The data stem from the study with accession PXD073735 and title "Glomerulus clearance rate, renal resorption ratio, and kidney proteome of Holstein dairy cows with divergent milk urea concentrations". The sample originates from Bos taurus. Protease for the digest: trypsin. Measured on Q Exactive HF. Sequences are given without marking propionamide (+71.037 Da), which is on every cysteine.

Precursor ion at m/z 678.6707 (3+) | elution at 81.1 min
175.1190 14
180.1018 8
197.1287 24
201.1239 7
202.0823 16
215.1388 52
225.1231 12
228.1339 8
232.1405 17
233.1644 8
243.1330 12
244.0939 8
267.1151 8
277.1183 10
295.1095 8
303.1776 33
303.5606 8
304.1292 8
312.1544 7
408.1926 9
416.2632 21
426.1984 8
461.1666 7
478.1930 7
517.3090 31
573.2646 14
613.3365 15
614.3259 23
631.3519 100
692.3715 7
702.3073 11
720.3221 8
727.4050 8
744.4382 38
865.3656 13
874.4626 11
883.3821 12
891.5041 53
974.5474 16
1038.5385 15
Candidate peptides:
1. EISNFEYLM[Oxidation]FLNTIAGR 99%
PTMs: oxidation on M9
Ions assigned:
175.1190 14 y1
180.1018 8 unassigned
197.1287 24 unassigned
201.1239 7 IS internal
202.0823 16 SN internal
215.1388 52 a2
225.1231 12 b2-H2O
228.1339 8 LN internal
232.1405 17 y2
233.1644 8 unassigned
243.1330 12 b2
244.0939 8 unassigned
267.1151 8 M[Oxidation]F-CO internal
277.1183 10 FE internal
295.1095 8 M[Oxidation]F internal
303.1776 33 y3
303.5606 8 unassigned
304.1292 8 unassigned
312.1544 7 b3-H2O
408.1926 9 LM[Oxidation]F internal
416.2632 21 y4
426.1984 8 b4-H2O
461.1666 7 unassigned
478.1930 7 SNFE internal
517.3090 31 y5
573.2646 14 b5-H2O
613.3365 15 y6-H2O
614.3259 23 y6-NH3
631.3519 100 y6
692.3715 7 unassigned
702.3073 11 b6-H2O
720.3221 8 b6
727.4050 8 y7-NH3
744.4382 38 y7
865.3656 13 b7-H2O
874.4626 11 unassigned
883.3821 12 b7
891.5041 53 y8
974.5474 16 y9-CH4SO
1038.5385 15 y9